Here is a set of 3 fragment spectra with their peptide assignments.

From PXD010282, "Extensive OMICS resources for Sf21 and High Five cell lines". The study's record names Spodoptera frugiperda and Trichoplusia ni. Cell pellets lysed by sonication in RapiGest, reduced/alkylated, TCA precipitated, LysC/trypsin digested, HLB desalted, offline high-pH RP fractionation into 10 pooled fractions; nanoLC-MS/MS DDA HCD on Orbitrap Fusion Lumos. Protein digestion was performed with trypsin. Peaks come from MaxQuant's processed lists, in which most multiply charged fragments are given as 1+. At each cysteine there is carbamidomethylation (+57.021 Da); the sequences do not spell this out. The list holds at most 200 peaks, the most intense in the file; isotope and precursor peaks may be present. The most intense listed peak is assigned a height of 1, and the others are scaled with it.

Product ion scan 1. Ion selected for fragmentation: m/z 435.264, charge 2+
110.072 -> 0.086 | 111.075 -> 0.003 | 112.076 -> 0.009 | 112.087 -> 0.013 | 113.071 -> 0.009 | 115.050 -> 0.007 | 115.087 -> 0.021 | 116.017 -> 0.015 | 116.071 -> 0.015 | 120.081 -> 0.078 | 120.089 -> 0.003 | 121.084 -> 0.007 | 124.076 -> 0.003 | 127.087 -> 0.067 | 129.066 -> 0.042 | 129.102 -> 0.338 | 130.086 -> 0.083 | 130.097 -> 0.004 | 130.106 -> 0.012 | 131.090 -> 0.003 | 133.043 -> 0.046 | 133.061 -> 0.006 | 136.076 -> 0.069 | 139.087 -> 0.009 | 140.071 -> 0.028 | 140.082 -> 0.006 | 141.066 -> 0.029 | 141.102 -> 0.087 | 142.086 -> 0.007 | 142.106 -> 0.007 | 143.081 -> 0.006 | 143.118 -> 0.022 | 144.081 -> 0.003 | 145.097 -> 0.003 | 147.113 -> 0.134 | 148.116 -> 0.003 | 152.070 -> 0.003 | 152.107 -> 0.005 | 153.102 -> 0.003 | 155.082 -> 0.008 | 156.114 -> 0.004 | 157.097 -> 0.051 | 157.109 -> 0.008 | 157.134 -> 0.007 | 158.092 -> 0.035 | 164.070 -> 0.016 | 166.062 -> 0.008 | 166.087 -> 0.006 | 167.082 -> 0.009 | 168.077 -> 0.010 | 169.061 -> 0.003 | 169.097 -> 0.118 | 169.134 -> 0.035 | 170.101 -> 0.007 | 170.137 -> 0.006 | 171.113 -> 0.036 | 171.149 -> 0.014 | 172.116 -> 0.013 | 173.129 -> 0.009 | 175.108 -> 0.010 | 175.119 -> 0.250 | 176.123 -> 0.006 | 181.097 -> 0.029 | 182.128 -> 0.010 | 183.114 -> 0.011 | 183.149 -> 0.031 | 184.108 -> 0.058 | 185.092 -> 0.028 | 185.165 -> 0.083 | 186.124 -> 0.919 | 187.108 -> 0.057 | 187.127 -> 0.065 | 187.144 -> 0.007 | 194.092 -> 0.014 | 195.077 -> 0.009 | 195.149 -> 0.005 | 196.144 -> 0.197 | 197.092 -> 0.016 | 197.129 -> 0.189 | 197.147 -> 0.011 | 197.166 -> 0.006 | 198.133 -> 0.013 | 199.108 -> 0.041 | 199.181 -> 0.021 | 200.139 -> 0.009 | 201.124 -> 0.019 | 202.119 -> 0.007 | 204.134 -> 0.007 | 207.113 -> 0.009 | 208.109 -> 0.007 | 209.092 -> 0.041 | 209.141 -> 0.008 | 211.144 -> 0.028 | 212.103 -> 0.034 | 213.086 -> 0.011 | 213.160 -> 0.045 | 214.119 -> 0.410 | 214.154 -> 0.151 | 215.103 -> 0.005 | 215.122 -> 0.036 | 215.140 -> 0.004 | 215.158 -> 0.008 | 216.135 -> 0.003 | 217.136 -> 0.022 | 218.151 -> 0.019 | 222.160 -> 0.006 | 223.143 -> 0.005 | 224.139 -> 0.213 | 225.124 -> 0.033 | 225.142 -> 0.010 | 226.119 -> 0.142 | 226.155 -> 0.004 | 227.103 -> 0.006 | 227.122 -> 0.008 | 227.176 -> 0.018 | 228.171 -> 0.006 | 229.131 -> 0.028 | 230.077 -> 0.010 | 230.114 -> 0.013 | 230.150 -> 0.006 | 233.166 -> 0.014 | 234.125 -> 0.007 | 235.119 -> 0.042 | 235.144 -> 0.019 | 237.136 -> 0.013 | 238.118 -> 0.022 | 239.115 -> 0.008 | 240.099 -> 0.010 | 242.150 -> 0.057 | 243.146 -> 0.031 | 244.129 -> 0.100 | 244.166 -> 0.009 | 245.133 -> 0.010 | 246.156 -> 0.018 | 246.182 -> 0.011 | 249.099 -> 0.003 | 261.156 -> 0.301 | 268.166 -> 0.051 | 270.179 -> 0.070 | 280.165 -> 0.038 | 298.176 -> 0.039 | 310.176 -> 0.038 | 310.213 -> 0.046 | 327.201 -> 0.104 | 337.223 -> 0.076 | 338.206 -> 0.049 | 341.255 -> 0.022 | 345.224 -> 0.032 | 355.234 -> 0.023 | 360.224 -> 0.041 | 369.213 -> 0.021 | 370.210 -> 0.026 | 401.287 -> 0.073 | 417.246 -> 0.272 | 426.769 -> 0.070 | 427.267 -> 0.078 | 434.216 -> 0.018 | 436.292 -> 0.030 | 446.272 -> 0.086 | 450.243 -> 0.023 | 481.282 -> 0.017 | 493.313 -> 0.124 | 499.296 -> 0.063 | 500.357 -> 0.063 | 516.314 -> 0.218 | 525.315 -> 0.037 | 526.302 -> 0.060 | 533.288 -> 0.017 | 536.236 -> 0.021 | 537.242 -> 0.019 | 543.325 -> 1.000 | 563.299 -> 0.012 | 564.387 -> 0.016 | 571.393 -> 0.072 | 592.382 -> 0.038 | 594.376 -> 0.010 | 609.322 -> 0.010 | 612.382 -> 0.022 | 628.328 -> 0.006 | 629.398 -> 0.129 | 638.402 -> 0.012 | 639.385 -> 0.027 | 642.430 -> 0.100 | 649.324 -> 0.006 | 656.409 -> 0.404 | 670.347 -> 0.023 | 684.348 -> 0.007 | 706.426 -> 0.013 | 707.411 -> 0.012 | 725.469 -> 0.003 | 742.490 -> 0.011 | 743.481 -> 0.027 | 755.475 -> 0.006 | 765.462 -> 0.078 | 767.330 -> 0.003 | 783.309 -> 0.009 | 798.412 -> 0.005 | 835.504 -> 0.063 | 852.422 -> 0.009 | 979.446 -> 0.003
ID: NVLPTVAR
Assignment confidence: high
Alternatives: none in contention
Monoisotopic mass: 868.5131 Da
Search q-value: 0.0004
Annotation: y5 at 543.325; a2 at 186.124; b2 at 214.119; y6 at 656.409; y1 at 175.119; b3 at 327.201; y4 at 446.272; a2 M+1 at 187.127; y5-NH3 at 526.302; int VLP at 310.213; int PTV at 298.176; int PTV-H2O at 280.165; b3-NH3 at 310.176; y5-H2O at 525.315; b2 M+1 at 215.122; y1-NH3 at 158.092; y3 at 345.224; y2-NH3 at 229.131; y6-NH3 at 639.385; int PTVA at 369.213; y2 at 246.156; b2-NH3 at 197.092; Imm-R-NH3 at 112.087; y6-H2O at 638.402; y1-H2O at 157.109; y7 at 755.475; y1 M+1 at 176.123

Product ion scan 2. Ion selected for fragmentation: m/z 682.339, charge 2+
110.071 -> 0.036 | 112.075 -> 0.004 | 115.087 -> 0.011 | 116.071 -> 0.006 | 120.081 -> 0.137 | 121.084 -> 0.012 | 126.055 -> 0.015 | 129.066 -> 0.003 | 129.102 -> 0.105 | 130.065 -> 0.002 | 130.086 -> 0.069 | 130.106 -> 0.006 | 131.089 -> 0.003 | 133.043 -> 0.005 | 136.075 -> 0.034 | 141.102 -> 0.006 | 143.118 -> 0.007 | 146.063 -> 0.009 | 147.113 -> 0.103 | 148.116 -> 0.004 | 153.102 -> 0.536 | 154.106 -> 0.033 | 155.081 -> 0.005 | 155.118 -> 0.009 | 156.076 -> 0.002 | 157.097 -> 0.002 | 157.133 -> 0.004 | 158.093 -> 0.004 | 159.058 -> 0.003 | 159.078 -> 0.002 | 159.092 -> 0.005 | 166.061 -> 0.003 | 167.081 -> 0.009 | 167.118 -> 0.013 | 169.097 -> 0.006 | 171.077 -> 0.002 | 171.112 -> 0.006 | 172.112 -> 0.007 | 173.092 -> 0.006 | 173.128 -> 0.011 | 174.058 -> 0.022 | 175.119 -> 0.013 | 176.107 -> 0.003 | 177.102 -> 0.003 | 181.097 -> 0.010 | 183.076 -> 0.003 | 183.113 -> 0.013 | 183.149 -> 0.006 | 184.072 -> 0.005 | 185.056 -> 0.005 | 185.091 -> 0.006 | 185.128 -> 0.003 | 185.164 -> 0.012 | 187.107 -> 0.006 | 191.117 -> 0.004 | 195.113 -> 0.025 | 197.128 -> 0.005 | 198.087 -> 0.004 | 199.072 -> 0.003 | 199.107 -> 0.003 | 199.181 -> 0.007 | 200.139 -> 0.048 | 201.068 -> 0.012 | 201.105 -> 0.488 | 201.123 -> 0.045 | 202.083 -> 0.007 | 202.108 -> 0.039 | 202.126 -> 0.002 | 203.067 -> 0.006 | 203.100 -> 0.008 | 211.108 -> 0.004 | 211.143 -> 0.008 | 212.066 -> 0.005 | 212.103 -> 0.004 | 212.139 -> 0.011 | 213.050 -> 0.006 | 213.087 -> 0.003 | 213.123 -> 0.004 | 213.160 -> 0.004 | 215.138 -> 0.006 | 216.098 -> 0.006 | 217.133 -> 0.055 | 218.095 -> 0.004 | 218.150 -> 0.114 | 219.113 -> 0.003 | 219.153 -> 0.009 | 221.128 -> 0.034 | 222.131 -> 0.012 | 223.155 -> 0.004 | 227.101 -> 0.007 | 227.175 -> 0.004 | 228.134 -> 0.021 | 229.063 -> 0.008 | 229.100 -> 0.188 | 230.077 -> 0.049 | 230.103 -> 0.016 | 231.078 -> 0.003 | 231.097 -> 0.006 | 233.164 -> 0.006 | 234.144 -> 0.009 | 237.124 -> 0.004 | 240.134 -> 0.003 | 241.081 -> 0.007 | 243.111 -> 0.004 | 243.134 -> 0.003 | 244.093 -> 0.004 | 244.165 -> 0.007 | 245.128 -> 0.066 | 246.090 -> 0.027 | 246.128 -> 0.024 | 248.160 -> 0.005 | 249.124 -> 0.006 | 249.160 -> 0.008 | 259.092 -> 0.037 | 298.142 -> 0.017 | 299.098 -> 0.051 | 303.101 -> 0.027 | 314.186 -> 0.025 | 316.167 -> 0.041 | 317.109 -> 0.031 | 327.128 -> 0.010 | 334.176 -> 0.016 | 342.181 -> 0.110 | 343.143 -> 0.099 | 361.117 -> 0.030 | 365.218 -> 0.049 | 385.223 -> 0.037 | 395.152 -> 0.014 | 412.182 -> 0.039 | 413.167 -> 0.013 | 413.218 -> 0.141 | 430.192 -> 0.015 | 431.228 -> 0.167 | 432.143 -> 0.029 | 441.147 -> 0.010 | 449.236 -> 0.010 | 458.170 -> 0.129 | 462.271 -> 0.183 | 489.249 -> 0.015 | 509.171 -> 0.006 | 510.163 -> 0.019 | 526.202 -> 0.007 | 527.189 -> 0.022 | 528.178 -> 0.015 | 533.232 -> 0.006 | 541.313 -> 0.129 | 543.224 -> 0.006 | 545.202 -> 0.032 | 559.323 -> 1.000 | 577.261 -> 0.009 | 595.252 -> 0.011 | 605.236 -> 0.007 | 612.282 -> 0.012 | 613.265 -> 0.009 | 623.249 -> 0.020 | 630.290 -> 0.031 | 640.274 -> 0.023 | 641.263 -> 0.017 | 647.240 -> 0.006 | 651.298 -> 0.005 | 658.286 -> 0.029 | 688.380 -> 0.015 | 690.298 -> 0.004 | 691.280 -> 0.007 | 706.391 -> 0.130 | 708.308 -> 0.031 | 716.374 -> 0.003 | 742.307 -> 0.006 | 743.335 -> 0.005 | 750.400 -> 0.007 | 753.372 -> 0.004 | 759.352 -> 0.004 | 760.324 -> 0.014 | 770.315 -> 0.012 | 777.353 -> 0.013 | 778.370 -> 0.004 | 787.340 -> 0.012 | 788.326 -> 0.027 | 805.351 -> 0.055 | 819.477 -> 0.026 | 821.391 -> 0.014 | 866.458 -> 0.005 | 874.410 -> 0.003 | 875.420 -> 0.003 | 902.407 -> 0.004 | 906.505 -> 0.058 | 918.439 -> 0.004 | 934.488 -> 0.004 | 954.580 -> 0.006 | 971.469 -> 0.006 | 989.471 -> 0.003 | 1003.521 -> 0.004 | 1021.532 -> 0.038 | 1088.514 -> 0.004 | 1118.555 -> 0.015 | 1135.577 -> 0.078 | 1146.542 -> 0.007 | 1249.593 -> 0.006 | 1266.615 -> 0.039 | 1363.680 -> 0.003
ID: PMNDSLFPPFAK
Assignment confidence: high
Alternatives: none in contention
Monoisotopic mass: 1362.6642 Da
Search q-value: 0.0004
Annotation: y5 at 559.323; a2 at 201.105; b2 at 229.100; y4 at 462.271; int PPFA at 413.218; Imm-F at 120.081; y6 at 706.391; b4 at 458.170; y2 at 218.150; int FPP at 342.181; y1-H2O at 129.102; y1 at 147.113; b3 at 343.143; y10 at 1135.577; y1-NH3 at 130.086; int FP at 245.128; y8 at 906.505; b7 at 805.351; int FP-CO at 217.133; int NDS-H2O at 299.098; y3 at 365.218; int ND at 230.077; y2-H2O at 200.139; y2-NH3 at 201.123; int PFA at 316.167; a2 M+1 at 202.108; y11 at 1266.615; y9 at 1021.532; b5 at 545.202; int NDS at 317.109; a6 at 630.290; int MND at 361.117; b6 at 658.286; b7-NH3 at 788.326; int MN at 246.090; y7 at 819.477; int PP at 195.113; b6-H2O at 640.274; b5-H2O at 527.189; b6-NH3 at 641.263; b2 M+1 at 230.103; y10-NH3 at 1118.555; b5-NH3 at 528.178; int FPPF at 489.249; int NDSL at 430.192; int PP-CO at 167.118; a7 at 777.353; b7-H2O at 787.340; Imm-F M+1 at 121.084; b4-NH3 at 441.147; y2 M+1 at 219.153; int ND-CO at 202.083; int DS at 203.067; y1-H2O M+1 at 130.106; y11-NH3 at 1249.593; int DS-H2O at 185.056; int MN-CO at 218.095; y1 M+1 at 148.116; b8 at 902.407; int FA-CO at 191.117; y9-H2O at 1003.521; int ND M+1 at 231.078; int FA at 219.113; a8 M+1 at 875.420; a8 at 874.410; y1-NH3 M+1 at 131.089; y2-NH3 M+1 at 202.126

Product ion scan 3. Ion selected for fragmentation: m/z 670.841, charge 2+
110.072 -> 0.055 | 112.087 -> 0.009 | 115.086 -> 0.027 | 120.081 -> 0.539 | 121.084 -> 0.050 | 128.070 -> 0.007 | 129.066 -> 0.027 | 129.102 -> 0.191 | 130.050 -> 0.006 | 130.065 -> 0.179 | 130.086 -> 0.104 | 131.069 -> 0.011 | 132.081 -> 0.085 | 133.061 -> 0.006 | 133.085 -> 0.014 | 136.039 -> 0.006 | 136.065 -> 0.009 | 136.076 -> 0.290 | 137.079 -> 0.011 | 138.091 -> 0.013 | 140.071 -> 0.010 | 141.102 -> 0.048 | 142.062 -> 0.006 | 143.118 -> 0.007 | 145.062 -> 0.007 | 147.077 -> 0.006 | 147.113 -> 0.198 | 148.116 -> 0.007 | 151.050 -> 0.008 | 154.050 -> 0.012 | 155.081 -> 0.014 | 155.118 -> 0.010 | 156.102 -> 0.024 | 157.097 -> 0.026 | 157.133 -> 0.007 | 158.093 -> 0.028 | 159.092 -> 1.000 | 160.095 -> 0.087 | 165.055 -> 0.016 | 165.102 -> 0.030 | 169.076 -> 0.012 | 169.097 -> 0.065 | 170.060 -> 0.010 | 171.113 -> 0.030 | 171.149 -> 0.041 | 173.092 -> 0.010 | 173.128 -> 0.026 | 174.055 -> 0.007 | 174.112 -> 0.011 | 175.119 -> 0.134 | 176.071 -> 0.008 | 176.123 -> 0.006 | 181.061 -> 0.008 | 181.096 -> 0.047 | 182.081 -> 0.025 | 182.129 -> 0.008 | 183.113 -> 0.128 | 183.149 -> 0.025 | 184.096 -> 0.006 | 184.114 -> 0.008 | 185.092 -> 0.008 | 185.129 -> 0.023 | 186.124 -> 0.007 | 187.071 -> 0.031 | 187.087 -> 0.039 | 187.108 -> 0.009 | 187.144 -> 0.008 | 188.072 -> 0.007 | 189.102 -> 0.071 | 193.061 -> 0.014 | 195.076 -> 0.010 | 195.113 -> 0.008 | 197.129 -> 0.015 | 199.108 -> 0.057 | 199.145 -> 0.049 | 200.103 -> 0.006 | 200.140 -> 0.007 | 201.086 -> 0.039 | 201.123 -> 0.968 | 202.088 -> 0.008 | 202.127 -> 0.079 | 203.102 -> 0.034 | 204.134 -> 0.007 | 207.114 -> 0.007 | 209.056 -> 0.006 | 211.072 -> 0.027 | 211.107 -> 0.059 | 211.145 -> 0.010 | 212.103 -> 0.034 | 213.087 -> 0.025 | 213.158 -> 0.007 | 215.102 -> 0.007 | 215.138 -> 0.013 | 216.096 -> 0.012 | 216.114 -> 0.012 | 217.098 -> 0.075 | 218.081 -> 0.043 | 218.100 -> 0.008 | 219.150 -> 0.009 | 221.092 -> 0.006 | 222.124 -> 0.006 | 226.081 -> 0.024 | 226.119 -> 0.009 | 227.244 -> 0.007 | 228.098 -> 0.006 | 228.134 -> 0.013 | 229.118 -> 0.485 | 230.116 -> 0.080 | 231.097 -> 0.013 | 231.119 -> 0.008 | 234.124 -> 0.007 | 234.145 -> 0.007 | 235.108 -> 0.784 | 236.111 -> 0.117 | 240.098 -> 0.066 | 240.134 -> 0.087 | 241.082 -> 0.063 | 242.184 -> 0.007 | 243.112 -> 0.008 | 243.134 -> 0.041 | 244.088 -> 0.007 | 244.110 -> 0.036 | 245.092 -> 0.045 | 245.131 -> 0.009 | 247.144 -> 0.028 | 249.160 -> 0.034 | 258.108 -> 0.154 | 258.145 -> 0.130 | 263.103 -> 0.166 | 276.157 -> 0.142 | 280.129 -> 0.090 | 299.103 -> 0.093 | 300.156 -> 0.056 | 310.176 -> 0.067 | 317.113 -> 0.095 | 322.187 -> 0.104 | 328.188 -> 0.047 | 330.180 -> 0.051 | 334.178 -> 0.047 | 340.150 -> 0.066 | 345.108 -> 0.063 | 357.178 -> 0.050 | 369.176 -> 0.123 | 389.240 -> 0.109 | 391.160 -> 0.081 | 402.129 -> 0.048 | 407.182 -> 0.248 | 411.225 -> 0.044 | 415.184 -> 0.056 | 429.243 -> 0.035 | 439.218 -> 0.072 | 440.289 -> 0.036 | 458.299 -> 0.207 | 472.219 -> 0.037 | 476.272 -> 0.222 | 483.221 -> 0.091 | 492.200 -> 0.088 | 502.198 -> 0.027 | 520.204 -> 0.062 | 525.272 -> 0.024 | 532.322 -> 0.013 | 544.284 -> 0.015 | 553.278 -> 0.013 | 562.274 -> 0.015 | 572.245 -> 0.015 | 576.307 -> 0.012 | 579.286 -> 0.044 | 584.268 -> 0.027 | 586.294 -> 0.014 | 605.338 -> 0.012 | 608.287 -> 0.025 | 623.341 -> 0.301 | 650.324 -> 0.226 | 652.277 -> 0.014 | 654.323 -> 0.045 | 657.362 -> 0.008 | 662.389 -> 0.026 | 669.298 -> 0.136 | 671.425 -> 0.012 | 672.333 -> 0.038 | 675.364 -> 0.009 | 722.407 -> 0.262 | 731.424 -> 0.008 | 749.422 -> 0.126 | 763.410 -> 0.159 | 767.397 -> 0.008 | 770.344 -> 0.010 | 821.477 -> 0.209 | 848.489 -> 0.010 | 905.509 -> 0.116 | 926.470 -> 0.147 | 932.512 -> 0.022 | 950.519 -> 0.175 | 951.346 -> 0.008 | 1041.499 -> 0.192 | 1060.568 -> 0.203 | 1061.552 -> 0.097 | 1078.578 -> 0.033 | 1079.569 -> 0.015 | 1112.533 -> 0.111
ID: N(+0.98)FQEVVFSLEK
Assignment confidence: high
Alternatives: none in contention
Monoisotopic mass: 1339.6660 Da
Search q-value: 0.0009
Annotation: a2 at 235.108; Imm-F at 120.081; y5 at 623.341; y6 at 722.407; y4 at 476.272; y7 at 821.477; y9-H2O at 1060.568; y1 at 147.113; y1-H2O at 129.102; y8 at 950.519; b2 at 263.103; y2 at 276.157; y2-H2O at 258.145; a2 M+1 at 236.111; y3 at 389.240; y1-NH3 at 130.086; y9-NH3 at 1061.552; b3 at 391.160; int EVV-H2O at 310.176; b4 at 520.204; int QEV at 357.178; Imm-F M+1 at 121.084; int EVV at 328.188; int VFS at 334.178; b2-H2O at 245.092; y9 at 1078.578; b4-H2O at 502.198; y8-H2O at 932.512; y1 M+1 at 148.116